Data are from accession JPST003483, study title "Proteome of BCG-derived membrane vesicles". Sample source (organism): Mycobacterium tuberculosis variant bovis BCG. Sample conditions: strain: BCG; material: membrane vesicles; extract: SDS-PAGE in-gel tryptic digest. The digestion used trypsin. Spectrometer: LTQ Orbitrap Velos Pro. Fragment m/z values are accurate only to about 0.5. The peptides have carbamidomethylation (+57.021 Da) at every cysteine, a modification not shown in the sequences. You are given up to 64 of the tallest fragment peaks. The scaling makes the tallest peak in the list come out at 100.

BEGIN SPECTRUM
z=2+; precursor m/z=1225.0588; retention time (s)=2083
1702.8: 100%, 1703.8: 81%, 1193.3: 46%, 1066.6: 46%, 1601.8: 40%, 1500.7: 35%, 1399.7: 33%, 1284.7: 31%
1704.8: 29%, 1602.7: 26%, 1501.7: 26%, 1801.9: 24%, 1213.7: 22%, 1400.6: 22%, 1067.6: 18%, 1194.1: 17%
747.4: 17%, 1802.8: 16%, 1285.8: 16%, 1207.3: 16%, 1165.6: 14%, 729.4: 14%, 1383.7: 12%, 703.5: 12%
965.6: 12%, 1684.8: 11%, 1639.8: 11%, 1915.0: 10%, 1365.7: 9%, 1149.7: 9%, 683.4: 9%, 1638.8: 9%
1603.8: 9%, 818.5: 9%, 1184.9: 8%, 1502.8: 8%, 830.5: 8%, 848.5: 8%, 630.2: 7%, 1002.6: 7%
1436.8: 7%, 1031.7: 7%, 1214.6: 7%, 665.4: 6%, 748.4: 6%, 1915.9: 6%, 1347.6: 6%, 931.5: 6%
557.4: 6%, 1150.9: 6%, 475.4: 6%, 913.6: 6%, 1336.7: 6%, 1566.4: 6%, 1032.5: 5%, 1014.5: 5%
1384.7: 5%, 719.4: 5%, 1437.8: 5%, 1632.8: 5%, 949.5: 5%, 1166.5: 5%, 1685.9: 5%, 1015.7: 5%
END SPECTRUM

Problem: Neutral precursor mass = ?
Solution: Neutral mass: 2448.103 Da; formula: (m/z − 1.00728) × 2.

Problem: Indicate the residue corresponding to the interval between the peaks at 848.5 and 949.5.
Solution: The spacing comes out at 101.0. That corresponds to threonine (T), residue mass 101.0.

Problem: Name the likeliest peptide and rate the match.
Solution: GDGSAM[Oxidation]LVTTTDAFTM[Oxidation]DDLLSGAK
Match confidence: high, 99%
Competing matches: none

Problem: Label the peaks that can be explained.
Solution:
mz,ion
475.4,y5
630.2,b7-H2O
703.5,y7
719.4,a8
729.4,b8-H2O
747.4,b8
748.4,b8 isotope
818.5,y8
830.5,b9-H2O
848.5,b9
931.5,b10-H2O
949.5,b10
965.6,y9
1031.7,y19(2+)
1066.6,y10
1067.6,y10 isotope
1165.6,b12
1166.5,b12 isotope
1213.7,y11
1214.6,y11 isotope
1284.7,y12
1285.8,y12 isotope
1365.7,b14-H2O
1383.7,b14
1384.7,b14 isotope
1399.7,y13
1400.6,y13 isotope
1500.7,y14
1501.7,y14 isotope
1601.8,y15
1602.7,y15 isotope
1684.8,y16-H2O
1702.8,y16
1703.8,y16 isotope
1801.9,y17
1802.8,y17 isotope
1915.0,y18
1915.9,y18 isotope

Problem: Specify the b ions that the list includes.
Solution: b8, b9, b10, b12 and b14.